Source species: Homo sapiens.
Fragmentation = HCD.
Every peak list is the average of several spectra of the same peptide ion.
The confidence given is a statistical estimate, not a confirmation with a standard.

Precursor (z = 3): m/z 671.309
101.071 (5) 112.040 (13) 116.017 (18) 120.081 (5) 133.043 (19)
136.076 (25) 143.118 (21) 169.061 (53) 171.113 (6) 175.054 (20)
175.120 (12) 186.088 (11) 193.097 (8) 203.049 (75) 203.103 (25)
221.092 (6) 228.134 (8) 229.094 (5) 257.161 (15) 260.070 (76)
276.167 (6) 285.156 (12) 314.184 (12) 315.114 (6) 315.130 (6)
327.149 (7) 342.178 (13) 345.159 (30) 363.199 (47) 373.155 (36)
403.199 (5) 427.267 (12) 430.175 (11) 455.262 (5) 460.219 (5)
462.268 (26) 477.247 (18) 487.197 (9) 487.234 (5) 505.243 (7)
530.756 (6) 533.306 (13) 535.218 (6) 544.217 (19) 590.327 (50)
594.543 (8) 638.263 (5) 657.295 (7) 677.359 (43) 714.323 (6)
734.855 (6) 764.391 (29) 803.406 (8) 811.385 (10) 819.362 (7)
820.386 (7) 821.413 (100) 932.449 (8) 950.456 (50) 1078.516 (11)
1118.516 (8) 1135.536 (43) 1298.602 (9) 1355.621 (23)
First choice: (+42.01)-C(+57.02)GIGGGIGYGQEGSSGAVSTR (confidence 0.99)
Chemical formula: C81H130N26O32S
Intensity explained: 78%
Order not shown by the fragments: none
Ions assigned:
| m/z | ion |
|---|---|
| 101.071 | Imm-Q |
| 133.043 | Imm-C(cam) |
| 136.076 | Imm-Y |
| 143.118 | int. GI-CO |
| 171.113 | int. GI |
| 175.054 | a1 |
| 175.120 | y1 |
| 186.088 | int. GQ |
| 193.097 | int. GY-CO |
| 203.049 | b1 |
| 221.092 | int. GY |
| 228.134 | int. GIG |
| 260.070 | b2 |
| 276.167 | y2 |
| 285.156 | int. GIGG |
| 315.130 | int. GQE |
| 345.159 | a3 |
| 363.199 | y3 |
| 373.155 | b3 |
| 430.175 | b4 |
| 462.268 | y4 |
| 487.197 | b5 |
| 530.756 | y11-H2O++ |
| 533.306 | y5 |
| 544.217 | b6 |
| 590.327 | y6 |
| 677.359 | y7 |
| 714.323 | b8 |
| 734.855 | y15++ |
| 764.391 | y8 |
| 803.406 | y9-H2O |
| 811.385 | y18-H2O++ |
| 820.386 | y18++ |
| 821.413 | y9 |
| 932.449 | y10-H2O |
| 950.456 | y10 |
| 1078.516 | y11 |
| 1118.516 | y12-NH3 |
| 1135.536 | y12 |
| 1298.602 | y13 |
| 1355.621 | y14 |